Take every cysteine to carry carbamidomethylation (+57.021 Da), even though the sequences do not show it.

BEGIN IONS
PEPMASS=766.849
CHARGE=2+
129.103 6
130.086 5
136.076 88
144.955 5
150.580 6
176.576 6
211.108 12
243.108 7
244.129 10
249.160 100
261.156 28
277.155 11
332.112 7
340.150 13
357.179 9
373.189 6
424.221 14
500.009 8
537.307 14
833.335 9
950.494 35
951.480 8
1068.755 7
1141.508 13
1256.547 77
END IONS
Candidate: YIDDTECVLYNK
P(correct): 90%
Formula: C67H101N15O24S
Monoisotopic mass: 1531.6865 Da
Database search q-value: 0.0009
Matched peaks:
* 129.103 = y1-H2O+
* 130.086 = y1-NH3+
* 136.076 = Imm-Y
* 244.129 = y2-NH3+
* 249.160 = a2+
* 261.156 = y2+
* 277.155 = b2+
* 332.112 = int(DDT)
* 373.189 = int(CVL)
* 424.221 = y3+
* 537.307 = y4+
* 1141.508 = y9+
* 1256.547 = y10+

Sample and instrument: Organisms in this study: Spodoptera frugiperda and Trichoplusia ni. Experimental condition: strain: High Five; material: cells; extract: tryptic peptides, high pH reversed-phase prefractionated; method: MaxQuant Andromeda peak list, HCD FTMS. Protease for the digest: trypsin. Fragment peaks have been charge-reduced to 1+ wherever their charge could be determined.